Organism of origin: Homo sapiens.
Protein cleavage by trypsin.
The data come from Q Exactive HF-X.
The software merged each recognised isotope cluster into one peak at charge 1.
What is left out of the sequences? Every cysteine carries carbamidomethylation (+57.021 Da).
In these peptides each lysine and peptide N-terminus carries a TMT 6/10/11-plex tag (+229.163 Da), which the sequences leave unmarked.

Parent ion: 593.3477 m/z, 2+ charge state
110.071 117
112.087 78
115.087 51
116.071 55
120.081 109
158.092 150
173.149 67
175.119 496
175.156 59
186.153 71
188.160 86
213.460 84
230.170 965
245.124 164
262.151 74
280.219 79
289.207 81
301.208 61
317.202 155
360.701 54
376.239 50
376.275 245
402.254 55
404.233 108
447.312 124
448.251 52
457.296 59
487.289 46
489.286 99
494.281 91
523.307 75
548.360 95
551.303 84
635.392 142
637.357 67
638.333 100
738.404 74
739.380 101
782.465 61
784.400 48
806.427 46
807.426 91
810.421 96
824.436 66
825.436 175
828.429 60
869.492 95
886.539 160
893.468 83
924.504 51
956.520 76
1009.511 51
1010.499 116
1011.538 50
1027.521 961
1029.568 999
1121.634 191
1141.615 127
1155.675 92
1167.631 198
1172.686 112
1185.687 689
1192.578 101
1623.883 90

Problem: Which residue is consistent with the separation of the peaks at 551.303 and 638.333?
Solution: The gap amounts to 87.030; the matching residue is serine (S) at residue mass 87.032.

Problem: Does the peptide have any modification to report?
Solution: Modifications to report: none.

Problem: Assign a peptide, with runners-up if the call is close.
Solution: SSFSTAK [99%]

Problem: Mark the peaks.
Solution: {"tag ion": 230.170, "precursor": 1185.687, "y(1)": 376.275, "b(1)": 317.202, "y(4)": 635.392, "y(2)": 447.312, "immonium F": 120.081, "b(2)": 404.233, "b(5)": 739.380, "b(4)": 638.333, "b(6)": 810.421, "y(3)": 548.360, "y(6)": 869.492, "b(3)": 551.303, "a(1)": 289.207, "a(3)": 523.307, "y(5)": 782.465, "a(2)": 376.239}